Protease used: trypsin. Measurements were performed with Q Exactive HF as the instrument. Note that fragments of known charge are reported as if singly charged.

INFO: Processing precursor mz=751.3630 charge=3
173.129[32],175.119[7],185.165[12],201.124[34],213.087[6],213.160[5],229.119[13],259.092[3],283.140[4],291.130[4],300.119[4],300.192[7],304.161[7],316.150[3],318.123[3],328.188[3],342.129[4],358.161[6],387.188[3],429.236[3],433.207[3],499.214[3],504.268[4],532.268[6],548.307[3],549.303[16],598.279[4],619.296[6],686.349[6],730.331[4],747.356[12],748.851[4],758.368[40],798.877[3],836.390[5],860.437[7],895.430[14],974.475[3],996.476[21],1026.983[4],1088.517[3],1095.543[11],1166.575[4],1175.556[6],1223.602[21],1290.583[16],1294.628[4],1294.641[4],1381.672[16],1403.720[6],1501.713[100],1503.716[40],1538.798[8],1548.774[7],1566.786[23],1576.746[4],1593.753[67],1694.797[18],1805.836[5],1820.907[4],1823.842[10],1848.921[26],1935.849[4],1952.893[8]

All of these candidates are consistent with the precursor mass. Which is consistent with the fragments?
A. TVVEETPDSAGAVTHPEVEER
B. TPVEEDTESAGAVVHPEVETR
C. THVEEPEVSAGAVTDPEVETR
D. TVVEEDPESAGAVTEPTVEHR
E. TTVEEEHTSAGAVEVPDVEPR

A - TVVEETPDSAGAVTHPEVEER. Matches (b and y ions) = 20 for A, 2 for B, 2 for C, 7 for D and 1 for E.

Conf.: 99%
Peak annotations:
- y1, 175.119
- y2, 304.161
- y3, 433.207
- y4, 532.268
- y6, 758.368
- y7, 895.430
- y8, 996.476
- y9, 1095.543
- y10, 1166.575
- y11, 1223.602
- y12, 1294.641
- y13, 1381.672
- y14^2+, 748.851
- y15, 1593.753
- y16, 1694.797
- y17, 1823.842
- y18, 1952.893
- b2, 201.124
- b3, 300.192
- b4, 429.236
- y17-H2O, 1805.836
- y18-NH3, 1935.849
- a2, 173.129
- internal PD, 213.087
- internal VE, 229.119
- internal EE, 259.092
- internal PDS, 300.119
- internal VVE, 328.188
- internal VEE, 358.161
- internal PDSAGA, 499.214